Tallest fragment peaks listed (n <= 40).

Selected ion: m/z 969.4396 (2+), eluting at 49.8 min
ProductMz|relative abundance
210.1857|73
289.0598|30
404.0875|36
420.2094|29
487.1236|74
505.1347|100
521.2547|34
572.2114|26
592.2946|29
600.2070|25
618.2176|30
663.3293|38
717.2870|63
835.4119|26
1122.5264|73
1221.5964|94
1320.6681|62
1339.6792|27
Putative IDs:
1. C[+47.9847]HDTLVVDTATAAATSGEK | 0.90
PTMs: trioxidation on C1 | Elemental formula: C77H128N22O34S | Theoretical neutral mass: 1936.8684 Da | Organism: Caenorhabditis elegans | Precursor neutral mass: 1936.865 Da | Order not shown by the fragments: C1-H2, D8-A10, T11-A12, S16-K19
Fragment ions: 505.13 = b4, 1221.60 = y13, 487.12 = b4-18, 1122.53 = y12, 717.29 = b6, 1320.67 = y14, 663.33 = y7, 404.09 = b3, 521.25 = y5, 289.06 = b2, 618.22 = b5, 592.29 = y6, 420.21 = y4, 835.41 = y9, 600.21 = b5-18

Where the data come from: Species in the dataset: Caenorhabditis elegans and Homo sapiens. Proteins were proteolysed with trypsin. How were the ions fragmented? By HCD.